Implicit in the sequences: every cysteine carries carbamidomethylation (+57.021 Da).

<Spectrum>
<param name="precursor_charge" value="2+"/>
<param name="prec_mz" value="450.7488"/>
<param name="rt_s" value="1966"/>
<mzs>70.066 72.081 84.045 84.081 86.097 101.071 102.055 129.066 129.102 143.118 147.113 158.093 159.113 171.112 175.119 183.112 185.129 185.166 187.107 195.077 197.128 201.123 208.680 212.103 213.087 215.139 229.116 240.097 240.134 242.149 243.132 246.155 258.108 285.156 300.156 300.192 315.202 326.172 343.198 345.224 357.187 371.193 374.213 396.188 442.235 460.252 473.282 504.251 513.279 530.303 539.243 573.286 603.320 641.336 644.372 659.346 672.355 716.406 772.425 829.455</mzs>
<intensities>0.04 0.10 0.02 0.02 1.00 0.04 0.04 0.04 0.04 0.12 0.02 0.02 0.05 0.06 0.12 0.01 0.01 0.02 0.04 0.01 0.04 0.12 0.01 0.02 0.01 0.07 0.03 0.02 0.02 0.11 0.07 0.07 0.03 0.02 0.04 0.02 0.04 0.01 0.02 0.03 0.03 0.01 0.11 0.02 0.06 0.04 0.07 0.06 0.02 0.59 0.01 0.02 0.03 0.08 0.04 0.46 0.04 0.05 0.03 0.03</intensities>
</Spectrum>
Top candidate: AGLEGVQAR
Confidence: 99%
Modified residues: none
Chemical formula: C37H65N13O13
Monoisotopic mass: 899.4825 Da
Mass error: +0.6 ppm
Bond coverage: 8 of 8
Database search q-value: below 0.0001
Fragment assignments:
- 175.119: y1
- 246.155: y2
- 374.213: y3
- 473.282: y4
- 530.303: y5
- 659.346: y6
- 772.425: y7
- 829.455: y8
- 129.066: b2
- 242.149: b3
- 371.193: b4
- 158.093: y1-NH3
- 357.187: y3-NH3
- 513.279: y5-NH3
- 641.336: y6-H2O
- 101.071: a2
- 343.198: a4
- 442.235: parent-NH3^2
- 143.118: int. GL-CO
- 171.112: int. GL
- 215.139: int. LE-CO
- 243.132: int. LE
- 285.156: int. GVQ
- 300.156: int. GLE
- 72.081: immonium V
- 84.045: immonium E-H2O
- 86.097: immonium L/I
- 102.055: immonium E

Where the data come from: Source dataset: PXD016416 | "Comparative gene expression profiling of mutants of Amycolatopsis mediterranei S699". The sample comes from Amycolatopsis mediterranei S699. The protease used was trypsin. The mass spectrometer was Q Exactive.